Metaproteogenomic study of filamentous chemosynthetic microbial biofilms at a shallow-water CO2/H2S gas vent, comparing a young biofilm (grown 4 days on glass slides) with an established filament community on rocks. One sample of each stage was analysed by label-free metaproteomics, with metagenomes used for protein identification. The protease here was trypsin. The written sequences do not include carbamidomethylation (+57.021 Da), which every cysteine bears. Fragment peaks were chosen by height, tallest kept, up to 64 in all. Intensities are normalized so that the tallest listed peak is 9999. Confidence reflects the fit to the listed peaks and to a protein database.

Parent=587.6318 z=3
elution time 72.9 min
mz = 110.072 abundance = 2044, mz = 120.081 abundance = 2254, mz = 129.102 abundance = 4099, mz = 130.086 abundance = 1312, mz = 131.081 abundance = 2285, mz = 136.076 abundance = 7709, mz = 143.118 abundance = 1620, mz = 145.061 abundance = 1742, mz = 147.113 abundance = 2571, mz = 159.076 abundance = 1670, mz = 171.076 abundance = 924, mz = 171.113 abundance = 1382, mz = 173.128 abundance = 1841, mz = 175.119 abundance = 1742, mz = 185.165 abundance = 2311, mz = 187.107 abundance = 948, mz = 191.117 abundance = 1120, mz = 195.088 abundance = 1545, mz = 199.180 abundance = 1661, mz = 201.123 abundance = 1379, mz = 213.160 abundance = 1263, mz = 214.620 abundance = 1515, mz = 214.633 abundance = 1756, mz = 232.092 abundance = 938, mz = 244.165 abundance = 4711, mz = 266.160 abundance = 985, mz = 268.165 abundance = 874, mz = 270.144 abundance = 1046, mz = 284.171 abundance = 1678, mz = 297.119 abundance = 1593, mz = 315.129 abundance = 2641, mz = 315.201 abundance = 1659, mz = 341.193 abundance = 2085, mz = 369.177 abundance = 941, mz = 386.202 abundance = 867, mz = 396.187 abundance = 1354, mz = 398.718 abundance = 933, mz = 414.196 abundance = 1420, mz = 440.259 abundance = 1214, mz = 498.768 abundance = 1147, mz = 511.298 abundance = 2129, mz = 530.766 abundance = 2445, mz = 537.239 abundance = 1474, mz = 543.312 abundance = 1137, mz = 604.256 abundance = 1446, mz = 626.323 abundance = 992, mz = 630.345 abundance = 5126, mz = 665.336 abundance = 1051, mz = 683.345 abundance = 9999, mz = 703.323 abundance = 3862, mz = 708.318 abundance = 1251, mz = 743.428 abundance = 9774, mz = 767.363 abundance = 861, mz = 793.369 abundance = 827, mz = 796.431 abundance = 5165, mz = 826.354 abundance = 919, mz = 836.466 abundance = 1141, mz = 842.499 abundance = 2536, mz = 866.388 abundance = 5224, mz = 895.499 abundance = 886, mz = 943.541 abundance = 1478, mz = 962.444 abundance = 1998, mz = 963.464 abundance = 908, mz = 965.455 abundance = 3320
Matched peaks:
  147.113 y1+ +K
  284.171 y2+ +H
  341.193 y3+ +G
  440.259 y4+ +V
  511.298 y5+ +A
  626.323 y6+ +D
  683.345 y7+ +G
  796.431 y8+ +I
  398.718 y8++
  895.499 y9+ +V
  159.076 b2+ +SA
  604.256 b6+
  703.323 b7+ +V
  866.388 b8+ +Y
  965.455 b9+ +V
  129.102 y1-H2O+
  130.086 y1-NH3+
  266.160 y2-H2O+
  665.336 y7-H2O+
  530.766 b10-H2O++
  131.081 a2+
  143.118 int. IG-CO
  171.113 int. IG
  185.165 int. VI-CO
  195.088 int. GH
  213.160 int. VI
  110.072 imm H
  136.076 imm Y
Hits:
1. SASDKN[Deamidated]VYVIGDAVGHK [95%]
Share of listed intensity explained: 53% | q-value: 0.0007 | Residues whose order the peaks leave open: S1-A2, S3-N6